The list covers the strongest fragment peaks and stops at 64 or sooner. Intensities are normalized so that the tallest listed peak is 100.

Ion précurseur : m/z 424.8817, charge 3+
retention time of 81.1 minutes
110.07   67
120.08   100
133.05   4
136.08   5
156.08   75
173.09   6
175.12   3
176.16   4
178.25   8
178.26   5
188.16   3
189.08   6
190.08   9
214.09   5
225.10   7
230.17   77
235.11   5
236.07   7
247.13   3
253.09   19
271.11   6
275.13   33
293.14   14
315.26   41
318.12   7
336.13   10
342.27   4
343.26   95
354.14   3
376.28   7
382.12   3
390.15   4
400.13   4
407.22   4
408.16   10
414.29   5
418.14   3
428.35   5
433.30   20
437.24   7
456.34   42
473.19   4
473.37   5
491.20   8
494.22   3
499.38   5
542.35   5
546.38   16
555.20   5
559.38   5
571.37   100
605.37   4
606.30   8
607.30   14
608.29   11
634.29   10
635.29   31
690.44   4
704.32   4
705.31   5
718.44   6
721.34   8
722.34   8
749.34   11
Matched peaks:
y(1) +H: 156.08
y(2) +H: 293.14
y(3) +D: 408.16
y(4) +M[+15.9949]: 555.20
b(1) +[+229.1629]-I: 343.26
b(2) +L: 456.34
b(3) +D: 571.37
b(4) +F: 718.44
y(2)-H2O: 275.13
y(3)-H2O: 390.15
y(4)-CH4SO: 491.20
a(1): 315.26
a(2): 428.35
a(4): 690.44
internal DH-CO: 225.10
internal DH: 253.09
internal M[+15.9949]DH: 400.13
Imm-H: 110.07
Imm-F: 120.08
whole tag: 230.17
Best match: [+229.1629]-ILDFM[+15.9949]DHH
Confidence in the match: very high
Mods: a TMT 6/10/11-plex tag on the N-terminus and oxidation on M5; Monoisotopic mass: 1271.6171 Da; Share of listed intensity explained: 70%; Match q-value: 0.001; Protein's organism: Desulfitobacterium hafniense; Termini: one end was not made by the enzyme

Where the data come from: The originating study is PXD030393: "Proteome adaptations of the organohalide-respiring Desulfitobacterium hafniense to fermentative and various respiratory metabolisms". Biological source: Desulfitobacterium hafniense DCB-2. Experimental condition: strain: DCB-2; material: cells; extract: OFF-Gel peptide fraction; fraction: 05. Digestion: trypsin. Spectra were acquired by HCD fragmentation; the instrument was Orbitrap Fusion Lumos.